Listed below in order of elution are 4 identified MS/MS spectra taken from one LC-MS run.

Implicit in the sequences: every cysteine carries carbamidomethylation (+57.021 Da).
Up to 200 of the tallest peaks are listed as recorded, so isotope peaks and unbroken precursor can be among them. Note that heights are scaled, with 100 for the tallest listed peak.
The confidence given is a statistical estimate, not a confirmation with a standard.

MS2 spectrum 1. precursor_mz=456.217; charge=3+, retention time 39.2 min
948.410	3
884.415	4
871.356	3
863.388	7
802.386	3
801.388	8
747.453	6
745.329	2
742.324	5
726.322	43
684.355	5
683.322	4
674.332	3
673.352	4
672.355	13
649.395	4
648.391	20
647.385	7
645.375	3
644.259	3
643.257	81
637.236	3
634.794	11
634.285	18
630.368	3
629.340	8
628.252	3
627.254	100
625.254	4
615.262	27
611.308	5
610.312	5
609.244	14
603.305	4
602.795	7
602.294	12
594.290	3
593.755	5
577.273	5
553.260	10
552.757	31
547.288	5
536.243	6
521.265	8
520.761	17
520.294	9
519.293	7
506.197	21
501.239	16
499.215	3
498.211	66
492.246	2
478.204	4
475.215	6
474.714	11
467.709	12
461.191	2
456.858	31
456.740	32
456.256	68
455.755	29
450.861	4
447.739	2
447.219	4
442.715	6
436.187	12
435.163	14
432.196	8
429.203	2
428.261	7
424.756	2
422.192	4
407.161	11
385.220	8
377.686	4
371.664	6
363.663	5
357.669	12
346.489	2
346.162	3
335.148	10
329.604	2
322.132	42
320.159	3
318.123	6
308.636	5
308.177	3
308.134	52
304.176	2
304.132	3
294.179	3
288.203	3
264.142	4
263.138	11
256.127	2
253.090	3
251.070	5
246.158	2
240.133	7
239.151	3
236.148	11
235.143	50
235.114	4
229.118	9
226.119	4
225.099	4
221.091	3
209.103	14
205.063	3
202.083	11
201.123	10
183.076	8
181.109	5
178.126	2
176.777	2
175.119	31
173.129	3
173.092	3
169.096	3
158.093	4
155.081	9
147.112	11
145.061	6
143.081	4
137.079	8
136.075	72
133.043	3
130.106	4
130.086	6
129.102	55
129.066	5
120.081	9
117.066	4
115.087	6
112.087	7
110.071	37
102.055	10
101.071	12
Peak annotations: y_1 (175.119), y_4 (501.239), y_5 (629.340), y_7 (801.388), y_8 (948.410), y_8^2 (474.714), y_10^2 (552.757), y_11^2 (634.285), b_2 (263.138), b_3 (320.159), y_1-NH3 (158.093), y_8-CH4SO (884.415), y_8-CH4SO^2 (442.715), y_10-CH4SO^2 (520.761), y_11-CH4SO^2 (602.294), a_2 (235.143), GVM[+15.9949] internal (304.132), R-NH3 immonium (112.087), Y immonium (136.075), Y immonium iso1 (137.079), a_2 iso1 (236.148), b_2 iso1 (264.142), y_8^2 iso1 (475.215), y_10-CH4SO^2 iso1 (521.265), y_10^2 iso1 (553.260), y_11-CH4SO^2 iso1 (602.795), y_7 iso1 (802.386)
Match: VYGVM[+15.9949]GDKPNDR
How sure: confident
Competing matches: none found
Modifications: oxidation on M5
Intensity explained: 23%
Order not fixed by the main ion series: G6-D7, P9-D11

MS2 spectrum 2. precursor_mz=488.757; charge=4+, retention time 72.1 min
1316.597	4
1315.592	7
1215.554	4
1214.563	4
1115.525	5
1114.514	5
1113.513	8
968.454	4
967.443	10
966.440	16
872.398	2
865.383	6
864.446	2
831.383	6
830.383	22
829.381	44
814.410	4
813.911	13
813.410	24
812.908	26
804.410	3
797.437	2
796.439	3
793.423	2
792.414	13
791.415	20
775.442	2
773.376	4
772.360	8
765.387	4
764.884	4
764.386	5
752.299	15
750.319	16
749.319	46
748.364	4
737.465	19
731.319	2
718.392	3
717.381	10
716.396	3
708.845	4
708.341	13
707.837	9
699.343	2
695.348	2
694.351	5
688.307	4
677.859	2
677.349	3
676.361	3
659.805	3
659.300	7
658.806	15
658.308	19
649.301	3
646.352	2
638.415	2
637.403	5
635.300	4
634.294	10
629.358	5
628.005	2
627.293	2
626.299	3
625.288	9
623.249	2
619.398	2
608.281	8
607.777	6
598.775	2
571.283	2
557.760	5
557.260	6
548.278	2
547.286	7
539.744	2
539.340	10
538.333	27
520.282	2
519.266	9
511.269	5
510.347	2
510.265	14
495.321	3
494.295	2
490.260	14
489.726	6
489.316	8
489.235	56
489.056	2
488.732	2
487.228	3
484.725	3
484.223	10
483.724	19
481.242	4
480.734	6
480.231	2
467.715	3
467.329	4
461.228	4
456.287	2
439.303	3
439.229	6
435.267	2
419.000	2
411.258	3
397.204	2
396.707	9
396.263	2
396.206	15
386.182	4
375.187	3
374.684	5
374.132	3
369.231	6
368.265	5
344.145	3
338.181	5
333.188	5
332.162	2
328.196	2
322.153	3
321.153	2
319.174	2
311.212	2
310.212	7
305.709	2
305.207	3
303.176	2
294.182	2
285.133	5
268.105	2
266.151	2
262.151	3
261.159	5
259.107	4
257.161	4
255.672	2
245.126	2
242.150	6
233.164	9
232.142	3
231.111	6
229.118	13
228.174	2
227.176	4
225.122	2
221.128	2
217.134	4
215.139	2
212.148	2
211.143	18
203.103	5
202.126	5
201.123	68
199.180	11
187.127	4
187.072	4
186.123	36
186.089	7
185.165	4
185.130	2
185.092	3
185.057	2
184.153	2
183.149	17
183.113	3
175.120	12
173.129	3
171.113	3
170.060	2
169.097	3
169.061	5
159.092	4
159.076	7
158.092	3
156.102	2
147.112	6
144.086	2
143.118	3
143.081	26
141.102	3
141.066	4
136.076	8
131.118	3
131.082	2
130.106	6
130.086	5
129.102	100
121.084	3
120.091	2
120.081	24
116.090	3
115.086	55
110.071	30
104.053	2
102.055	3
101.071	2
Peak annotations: y_1 (175.120), y_2 (338.181), y_3 (439.229), y_4 (510.265), y_5 (625.288), y_6 (772.360), y_7 (829.381), y_8 (966.440), y_8^2 (483.724), y_9 (1113.513), y_9^2 (557.260), y_10 (1214.563), y_10^2 (607.777), y_11 (1315.592), y_11^2 (658.308), y_12^2 (707.837), y_13^2 (764.386), y_14^2 (812.908), b_2 (143.081), b_4 (328.196), b_6 (538.333), b_7 (637.403), y_1-NH3 (158.092), y_2-NH3 (321.153), y_10-H2O^2 (598.775), y_11-H2O^2 (649.301), y_14-NH3^2 (804.410), b_6-NH3^2 (261.159), b_7-H2O (619.398), a_2 (115.086), AGK internal (257.161), PLV internal (310.212), TFH internal (386.182), PLVT internal (411.258), TTFH internal (487.228), H immonium (110.071), F immonium (120.081), Y immonium (136.076), a_2 iso1 (116.090), F immonium iso1 (121.084), b_2 iso1 (144.086), PLV internal iso1 (311.212), y_8^2 iso1 (484.223), y_8^2 iso2 (484.725), y_4 iso1 (511.269), b_6 iso1 (539.340), y_9^2 iso1 (557.760), y_10^2 iso1 (608.281), y_11^2 iso1 (658.806), y_12^2 iso1 (708.341), y_12^2 iso2 (708.845), y_13^2 iso1 (764.884), y_13^2 iso2 (765.387), y_14^2 iso1 (813.410), y_14^2 iso2 (813.911), y_14^2 iso3 (814.410), y_7 iso1 (830.383), y_7 iso2 (831.383), y_8 iso1 (967.443), y_8 iso2 (968.454), y_9 iso1 (1114.514), y_9 iso2 (1115.525), y_11 iso1 (1316.597)
Match: AAGKPLVTTFHGFDATYR
How sure: confident
Competing matches: none found
Modifications: none
Intensity explained: 41%
Order not fixed by the main ion series: G3-K4

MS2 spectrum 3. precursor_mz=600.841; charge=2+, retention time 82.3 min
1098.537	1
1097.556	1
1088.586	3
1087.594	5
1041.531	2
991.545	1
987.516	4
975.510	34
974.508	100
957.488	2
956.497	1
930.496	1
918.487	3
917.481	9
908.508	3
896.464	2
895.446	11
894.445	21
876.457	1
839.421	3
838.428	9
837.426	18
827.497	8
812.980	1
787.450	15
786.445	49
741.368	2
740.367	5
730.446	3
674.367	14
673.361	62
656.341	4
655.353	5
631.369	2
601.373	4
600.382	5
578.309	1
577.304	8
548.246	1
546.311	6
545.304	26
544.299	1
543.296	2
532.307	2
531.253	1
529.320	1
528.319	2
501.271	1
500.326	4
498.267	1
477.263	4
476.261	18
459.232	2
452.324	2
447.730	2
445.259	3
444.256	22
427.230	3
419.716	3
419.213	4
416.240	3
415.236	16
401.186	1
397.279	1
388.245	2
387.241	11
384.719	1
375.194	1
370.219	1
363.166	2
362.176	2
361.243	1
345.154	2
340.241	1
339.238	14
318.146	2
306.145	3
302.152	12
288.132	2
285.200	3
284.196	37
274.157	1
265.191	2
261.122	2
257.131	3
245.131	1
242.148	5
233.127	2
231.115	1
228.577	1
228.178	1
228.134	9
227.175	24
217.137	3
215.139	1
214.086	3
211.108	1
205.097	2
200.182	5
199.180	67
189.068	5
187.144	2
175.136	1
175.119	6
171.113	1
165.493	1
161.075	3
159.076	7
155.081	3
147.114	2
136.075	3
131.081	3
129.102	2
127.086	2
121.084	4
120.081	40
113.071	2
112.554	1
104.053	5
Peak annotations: y_1 (175.119), y_4 (444.256), y_5 (545.304), y_6 (673.361), y_7 (786.445), y_8 (917.481), y_9 (974.508), y_10 (1087.594), b_2 (227.175), b_3 (284.196), b_4 (415.236), b_5 (528.319), y_4-NH3 (427.230), y_6-H2O (655.353), y_6-NH3 (656.341), y_7-H2O^2 (384.719), y_9-H2O (956.497), y_9-NH3 (957.488), a_2 (199.180), a_4 (387.241), a_5 (500.326), GM-CO internal (161.075), LG internal (171.113), GM internal (189.068), MI-CO internal (217.137), IQ internal (242.148), MI internal (245.131), LGM internal (302.152), M immonium (104.053), a_2 iso1 (200.182), b_2 iso1 (228.178), b_3 iso1 (285.200), a_4 iso1 (388.245), b_4 iso1 (416.240), y_4 iso1 (445.259), b_5 iso1 (529.320), y_5 iso1 (546.311), y_6 iso1 (674.367), y_7 iso1 (787.450), y_8 iso1 (918.487), y_9 iso1 (975.510)
Match: LLGMIQTPATR
How sure: confident
Competing matches: none found
Modifications: none
Intensity explained: 66%
Order not fixed by the main ion series: P8-T10
Further peaks fit a co-eluting peptide: TGFGPYTPGFR [z=2] - b_2 (159.076), b_3 (306.145), b_4 (363.166), y_4 (476.261), y_6 (740.367), y_7 (837.426), y_8 (894.445), y_10 (1098.537)

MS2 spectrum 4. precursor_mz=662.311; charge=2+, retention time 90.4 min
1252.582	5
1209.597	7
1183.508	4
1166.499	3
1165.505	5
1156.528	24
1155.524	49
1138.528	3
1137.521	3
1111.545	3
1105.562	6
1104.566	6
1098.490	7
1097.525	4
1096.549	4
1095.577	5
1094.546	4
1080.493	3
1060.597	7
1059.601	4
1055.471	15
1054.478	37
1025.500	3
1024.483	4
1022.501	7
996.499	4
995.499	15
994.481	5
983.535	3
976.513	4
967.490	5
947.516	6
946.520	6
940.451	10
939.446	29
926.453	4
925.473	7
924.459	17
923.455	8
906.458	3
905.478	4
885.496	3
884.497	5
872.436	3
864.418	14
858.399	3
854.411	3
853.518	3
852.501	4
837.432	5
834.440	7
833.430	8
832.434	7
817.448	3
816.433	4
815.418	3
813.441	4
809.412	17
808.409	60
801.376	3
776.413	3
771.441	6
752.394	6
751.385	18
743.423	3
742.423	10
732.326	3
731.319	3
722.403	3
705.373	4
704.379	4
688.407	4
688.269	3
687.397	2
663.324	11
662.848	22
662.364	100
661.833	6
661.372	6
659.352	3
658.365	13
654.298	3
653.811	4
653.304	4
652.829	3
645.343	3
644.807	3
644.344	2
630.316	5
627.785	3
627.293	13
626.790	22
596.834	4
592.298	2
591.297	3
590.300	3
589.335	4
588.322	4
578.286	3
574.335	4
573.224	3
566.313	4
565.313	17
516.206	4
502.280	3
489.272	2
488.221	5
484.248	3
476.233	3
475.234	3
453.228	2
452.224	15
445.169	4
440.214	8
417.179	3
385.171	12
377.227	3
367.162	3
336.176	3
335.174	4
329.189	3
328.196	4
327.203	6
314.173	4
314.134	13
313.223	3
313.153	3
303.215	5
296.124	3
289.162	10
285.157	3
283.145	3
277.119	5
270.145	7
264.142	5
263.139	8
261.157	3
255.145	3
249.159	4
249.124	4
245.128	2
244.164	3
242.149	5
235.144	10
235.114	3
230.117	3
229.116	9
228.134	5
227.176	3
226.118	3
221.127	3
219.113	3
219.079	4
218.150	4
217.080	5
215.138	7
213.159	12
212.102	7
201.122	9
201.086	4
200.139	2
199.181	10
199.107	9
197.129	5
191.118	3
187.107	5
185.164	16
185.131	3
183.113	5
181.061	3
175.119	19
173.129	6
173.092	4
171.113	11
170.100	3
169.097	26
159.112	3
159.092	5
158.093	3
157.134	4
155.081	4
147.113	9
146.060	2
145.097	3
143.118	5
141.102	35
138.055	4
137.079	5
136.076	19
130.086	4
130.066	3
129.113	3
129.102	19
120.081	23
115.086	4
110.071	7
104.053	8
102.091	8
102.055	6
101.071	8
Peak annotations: y_1 (175.119), y_2 (289.162), y_3 (452.224), y_4 (565.313), y_5 (751.385), y_6 (808.409), y_7 (939.446), y_8 (1054.478), y_9 (1155.524), y_10 (1252.582), y_10^2 (626.790), b_2 (169.097), b_3 (270.145), b_4 (385.171), b_5 (516.206), y_1-NH3 (158.093), y_9-H2O (1137.521), b_4-H2O (367.162), a_2 (141.102), a_3 (242.149), p-H2O^2 (653.304), PT-CO internal (171.113), PT internal (199.107), TD internal (217.080), PTD-H2O internal (296.124), PTD internal (314.134), M immonium (104.053), R immonium (129.113), Y immonium (136.076), W immonium (159.092), Y immonium iso1 (137.079), b_2 iso1 (170.100), y_3 iso1 (453.228), y_4 iso1 (566.313), y_10^2 iso1 (627.293), p-H2O^2 iso1 (653.811), y_5 iso1 (752.394), y_6 iso1 (809.412), y_7 iso1 (940.451), y_9-H2O iso1 (1138.528), y_9 iso1 (1156.528)
Match: APTDMGWLYNR
How sure: confident
Competing matches: none found
Modifications: none
Intensity explained: 37%
Order not fixed by the main ion series: none

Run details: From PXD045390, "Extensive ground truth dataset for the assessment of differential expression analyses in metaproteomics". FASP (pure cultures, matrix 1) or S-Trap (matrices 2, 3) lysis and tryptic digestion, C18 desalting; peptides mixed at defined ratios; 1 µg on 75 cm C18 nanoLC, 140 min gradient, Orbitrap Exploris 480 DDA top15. For digestion, trypsin was used. Spectra from Orbitrap Exploris 480, fragmentation method HCD.